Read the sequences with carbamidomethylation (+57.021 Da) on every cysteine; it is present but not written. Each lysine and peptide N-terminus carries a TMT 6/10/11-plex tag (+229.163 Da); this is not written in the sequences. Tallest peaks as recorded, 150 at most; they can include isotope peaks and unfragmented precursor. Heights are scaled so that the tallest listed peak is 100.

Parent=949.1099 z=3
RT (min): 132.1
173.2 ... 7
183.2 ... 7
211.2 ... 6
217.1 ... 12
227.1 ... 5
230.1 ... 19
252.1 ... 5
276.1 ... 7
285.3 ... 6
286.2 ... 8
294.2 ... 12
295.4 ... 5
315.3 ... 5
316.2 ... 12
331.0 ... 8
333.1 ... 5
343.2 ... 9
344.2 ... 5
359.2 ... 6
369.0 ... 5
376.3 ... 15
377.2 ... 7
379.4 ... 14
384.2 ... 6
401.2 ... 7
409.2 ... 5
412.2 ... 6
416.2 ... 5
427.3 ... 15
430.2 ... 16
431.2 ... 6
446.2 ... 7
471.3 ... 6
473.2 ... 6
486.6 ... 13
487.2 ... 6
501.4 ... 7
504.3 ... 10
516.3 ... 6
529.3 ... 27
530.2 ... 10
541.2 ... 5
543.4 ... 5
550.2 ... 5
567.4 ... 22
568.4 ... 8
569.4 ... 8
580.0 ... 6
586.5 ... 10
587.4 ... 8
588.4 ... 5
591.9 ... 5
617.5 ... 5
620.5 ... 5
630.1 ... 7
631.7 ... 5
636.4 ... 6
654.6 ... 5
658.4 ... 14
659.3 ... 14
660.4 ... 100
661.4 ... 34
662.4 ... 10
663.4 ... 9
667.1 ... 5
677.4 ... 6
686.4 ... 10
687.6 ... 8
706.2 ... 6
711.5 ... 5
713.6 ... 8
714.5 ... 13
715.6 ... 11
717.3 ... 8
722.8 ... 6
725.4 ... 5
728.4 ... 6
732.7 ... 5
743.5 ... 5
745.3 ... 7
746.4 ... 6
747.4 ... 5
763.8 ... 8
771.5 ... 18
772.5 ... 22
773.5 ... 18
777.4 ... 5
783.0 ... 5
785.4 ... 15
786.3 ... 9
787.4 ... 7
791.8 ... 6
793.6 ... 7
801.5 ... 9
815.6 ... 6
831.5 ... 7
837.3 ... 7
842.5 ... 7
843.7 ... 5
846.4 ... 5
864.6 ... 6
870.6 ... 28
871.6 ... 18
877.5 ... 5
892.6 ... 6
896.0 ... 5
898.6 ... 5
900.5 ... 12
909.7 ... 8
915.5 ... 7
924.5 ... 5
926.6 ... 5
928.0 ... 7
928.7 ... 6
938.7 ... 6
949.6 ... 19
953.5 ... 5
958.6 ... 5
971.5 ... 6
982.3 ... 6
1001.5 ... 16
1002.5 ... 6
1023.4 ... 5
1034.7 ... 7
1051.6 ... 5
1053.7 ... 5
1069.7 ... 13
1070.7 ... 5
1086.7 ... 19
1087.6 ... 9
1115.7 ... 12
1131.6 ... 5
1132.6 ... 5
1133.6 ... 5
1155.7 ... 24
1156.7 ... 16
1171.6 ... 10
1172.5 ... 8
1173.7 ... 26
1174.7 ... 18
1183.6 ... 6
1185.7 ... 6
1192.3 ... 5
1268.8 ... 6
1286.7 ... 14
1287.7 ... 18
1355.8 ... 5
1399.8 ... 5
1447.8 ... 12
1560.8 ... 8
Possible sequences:
#1 IGEMPLTDSILCDGLTDAFHNCH | 99%
Mods: only the fixed ones
Chemical formula: C118[13C]4H190N31[15N]O40S3
Calculated mass: 2844.3084 Da
From protein: Acetyl-CoA acetyltransferase, cytosolic (ACAT2, Q9BWD1)
Taxon: Homo sapiens
Peak assignments: 315.3 a1; 316.2 y2; 379.4 b5++; 412.2 y3-H2O; 430.2 y3; 431.2 y3 13C; 529.3 b3; 530.2 b3 13C; 567.4 y4; 568.4 y4 13C; 586.5 y10++; 660.4 b4; 661.4 b4 13C; 714.5 y5; 771.5 b12-H2O++ or y13-H2O++; 785.4 y6; 786.3 y6 13C; 870.6 b6; 871.6 b6 13C; 900.5 y7; 971.5 b7; 1001.5 y8; 1002.5 y8 13C; 1086.7 b8; 1087.6 b8 13C; 1155.7 b9-H2O; 1156.7 b9-H2O 13C; 1171.6 y10; 1172.5 y10 13C; 1173.7 b9; 1174.7 b9 13C; 1268.8 b10-H2O; 1286.7 b10; 1399.8 b11

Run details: The sample is from Homo sapiens. For digestion, trypsin was used. MS2 spectra: HCD, acquired on Orbitrap Fusion. Fragment tolerance: 0.5 m/z.